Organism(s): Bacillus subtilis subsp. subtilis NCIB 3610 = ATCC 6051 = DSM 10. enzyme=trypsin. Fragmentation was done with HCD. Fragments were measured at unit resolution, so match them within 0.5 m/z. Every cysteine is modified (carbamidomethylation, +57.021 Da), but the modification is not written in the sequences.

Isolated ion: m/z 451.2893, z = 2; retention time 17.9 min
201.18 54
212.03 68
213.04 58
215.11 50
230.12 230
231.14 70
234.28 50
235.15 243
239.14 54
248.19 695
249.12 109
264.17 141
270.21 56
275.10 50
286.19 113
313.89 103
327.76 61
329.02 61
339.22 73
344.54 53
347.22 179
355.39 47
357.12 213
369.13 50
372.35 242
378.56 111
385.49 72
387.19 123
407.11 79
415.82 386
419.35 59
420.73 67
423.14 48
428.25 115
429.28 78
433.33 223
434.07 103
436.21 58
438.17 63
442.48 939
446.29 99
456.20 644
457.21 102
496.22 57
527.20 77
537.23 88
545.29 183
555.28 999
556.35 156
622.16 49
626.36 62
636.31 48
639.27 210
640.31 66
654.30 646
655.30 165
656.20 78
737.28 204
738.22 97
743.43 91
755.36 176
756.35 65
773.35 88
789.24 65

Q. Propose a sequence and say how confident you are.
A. ASK(but)VVVTK
Chance of being right: 0.90

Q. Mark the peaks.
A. {"y2": 248.19, "y3": 347.22, "y4": 446.29, "y5": 545.29, "y6": 743.43, "y6(2+)": 372.35, "y7(2+)": 415.82, "b3": 357.12, "b4": 456.20, "b5": 555.28, "b6": 654.30, "b7": 755.36, "y2-H2O": 230.12, "b3-H2O": 339.22, "b4-H2O": 438.17, "b5-H2O": 537.23, "b6-H2O": 636.31, "a6": 626.36, "y4-H2O or a4": 428.25, "parent-H2O(2+)": 442.48, "b4 isotope": 457.21, "b5 isotope": 556.35, "b6 isotope": 655.30, "b7 isotope": 756.35}

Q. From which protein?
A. Chaperonin GroEL (groEL, P28598), residues 318 to 325.